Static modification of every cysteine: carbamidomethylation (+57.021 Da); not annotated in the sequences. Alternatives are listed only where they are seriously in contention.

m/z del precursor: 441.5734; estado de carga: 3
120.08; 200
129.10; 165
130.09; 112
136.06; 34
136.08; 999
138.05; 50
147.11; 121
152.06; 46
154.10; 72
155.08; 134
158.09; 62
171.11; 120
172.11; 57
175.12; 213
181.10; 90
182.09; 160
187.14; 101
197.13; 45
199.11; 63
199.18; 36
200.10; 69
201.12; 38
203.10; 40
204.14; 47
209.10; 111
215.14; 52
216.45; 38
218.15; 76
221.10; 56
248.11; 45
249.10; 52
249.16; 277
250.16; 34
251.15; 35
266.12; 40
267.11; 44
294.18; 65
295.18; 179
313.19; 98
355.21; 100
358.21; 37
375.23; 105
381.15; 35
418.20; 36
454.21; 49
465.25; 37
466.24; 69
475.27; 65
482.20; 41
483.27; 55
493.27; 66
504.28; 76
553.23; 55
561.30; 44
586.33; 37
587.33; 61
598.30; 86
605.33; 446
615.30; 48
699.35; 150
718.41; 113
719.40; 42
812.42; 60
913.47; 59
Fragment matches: y_1-H2O 129.10; y_1-NH3 130.09; y_1 147.11; a_2 172.11; b_2-H2O 182.09; b_2 200.10; y_2-NH3 201.12; y_2 218.15; b_3-H2O 295.18; b_3 313.19; y_3 355.21; internal DQH 381.15; y_4-H2O 465.25; y_4-NH3 466.24; internal TDQH 482.20; y_4 483.27; b_5-H2O 493.27; y_5 598.30; y_6 699.35; y_7 812.42; y_8 913.47
Peptide call: QALPTLTDQHAK, 99%
Chemical formula: C57H95N17O19
Calculated monoisotopic mass: 1321.6990 Da
Error: -0.5 ppm
Matched intensity: 29%
Bond coverage: 10 of 11
Observed mass: 1321.698 Da
Residues the ladder does not order: Q1-A2

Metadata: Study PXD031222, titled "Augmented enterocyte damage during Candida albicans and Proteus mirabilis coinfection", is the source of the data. The study covers Candida albicans and Proteus mirabilis HI4320. Conditions of this sample: strain: HI4320; medium: KBM cell culture medium; treatment: none (unconditioned medium); time: 5 h. Protein digestion was performed with trypsin. The instrument was Q Exactive HF.